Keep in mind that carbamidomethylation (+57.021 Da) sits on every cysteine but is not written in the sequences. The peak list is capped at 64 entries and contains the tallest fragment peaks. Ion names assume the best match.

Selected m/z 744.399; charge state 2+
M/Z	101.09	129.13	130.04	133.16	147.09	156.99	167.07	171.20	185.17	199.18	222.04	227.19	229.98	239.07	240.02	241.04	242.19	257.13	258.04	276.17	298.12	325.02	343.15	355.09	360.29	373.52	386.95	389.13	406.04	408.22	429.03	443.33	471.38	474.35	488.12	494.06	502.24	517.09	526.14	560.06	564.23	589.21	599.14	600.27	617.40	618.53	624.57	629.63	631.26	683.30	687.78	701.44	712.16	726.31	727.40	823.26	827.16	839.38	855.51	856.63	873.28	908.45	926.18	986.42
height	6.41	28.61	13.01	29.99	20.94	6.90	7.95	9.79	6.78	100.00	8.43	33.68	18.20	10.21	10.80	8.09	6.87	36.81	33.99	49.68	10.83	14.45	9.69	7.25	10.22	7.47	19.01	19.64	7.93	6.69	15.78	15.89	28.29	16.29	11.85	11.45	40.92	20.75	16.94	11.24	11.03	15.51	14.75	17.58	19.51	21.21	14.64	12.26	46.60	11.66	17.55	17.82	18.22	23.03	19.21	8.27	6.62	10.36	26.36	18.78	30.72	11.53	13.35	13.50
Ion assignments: 147.09 is y1 +K | 617.40 is y5 | 373.52 is y6 2+ +K | 873.28 is y7 +Q | 631.26 is y10 2+ +CDI | 227.19 is b2 +IL | 129.13 is y1-H2O | 257.13 is y2-H2O | 600.27 is y5-NH3 | 726.31 is b6-NH3 | 199.18 is a2 | 502.24 is y4 or b4 | 986.42 is b8 or y8
Assignment: ILCDIQKDNLQK
Assignment confidence: high, 99%
Lower-ranked matches: nothing close
PTMs: only the fixed ones; Theoretical neutral mass: 1486.7814 Da; Share of listed intensity explained: 36%; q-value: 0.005; Residues the ladder does not order: C3-I5, D8-Q11

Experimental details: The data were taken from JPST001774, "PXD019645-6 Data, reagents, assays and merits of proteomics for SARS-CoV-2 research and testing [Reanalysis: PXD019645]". enzyme=trypsin. Data acquired on Orbitrap Fusion Lumos. Expect fragment mass errors of up to 0.5 m/z.